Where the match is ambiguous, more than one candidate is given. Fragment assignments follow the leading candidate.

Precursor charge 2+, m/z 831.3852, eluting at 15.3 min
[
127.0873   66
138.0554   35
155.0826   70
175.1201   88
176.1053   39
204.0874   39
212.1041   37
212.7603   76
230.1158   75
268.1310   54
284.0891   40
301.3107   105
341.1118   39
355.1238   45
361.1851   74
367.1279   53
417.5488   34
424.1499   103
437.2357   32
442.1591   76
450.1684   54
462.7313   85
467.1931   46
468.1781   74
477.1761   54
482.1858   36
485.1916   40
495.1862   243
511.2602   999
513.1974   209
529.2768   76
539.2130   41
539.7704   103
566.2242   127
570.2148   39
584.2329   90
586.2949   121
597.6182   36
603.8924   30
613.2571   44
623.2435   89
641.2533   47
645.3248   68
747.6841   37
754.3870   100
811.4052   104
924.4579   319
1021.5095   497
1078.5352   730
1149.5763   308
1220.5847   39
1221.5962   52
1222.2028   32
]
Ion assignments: 175.1201 is y1, 361.1851 is y3, 924.4579 is y10, 462.7313 is y10(2+), 1021.5095 is y11, 511.2602 is y11(2+), 1078.5352 is y12, 539.7704 is y12(2+), 584.2329 is b6, 641.2533 is b7, 284.0891 is b3-NH3, 341.1118 is b4-NH3, 566.2242 is b6-H2O, 623.2435 is b7-H2O, 613.2571 is a7, 127.0873 is internal-GP-CO, 155.0826 is internal-GP, 268.1310 is internal-P[+15.9949]GP
Assignment: GNEGP[+15.9949]P[+15.9949]GPPGPAGSPGER
Assignment confidence: tentative, 40%

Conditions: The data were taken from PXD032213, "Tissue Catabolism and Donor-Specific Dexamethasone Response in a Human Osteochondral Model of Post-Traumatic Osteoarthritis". In terms of species, the sample is from Homo sapiens. Recorded for this sample: material: explant culture medium; clinical group: normal (Collins grade 0-1); treatment: mechanical injury + TNF-alpha/IL-6/sIL-6R; dose: 60% strain impact; 25 ng/mL TNF-alpha + 50 ng/mL IL-6 + 250 ng/mL sIL-6R; time: pooled medium days 3-21; medium: low-glucose phenol red-free DMEM. The protein sample was treated with trypsin for digestion. Acquired on Q Exactive HF-X with HCD.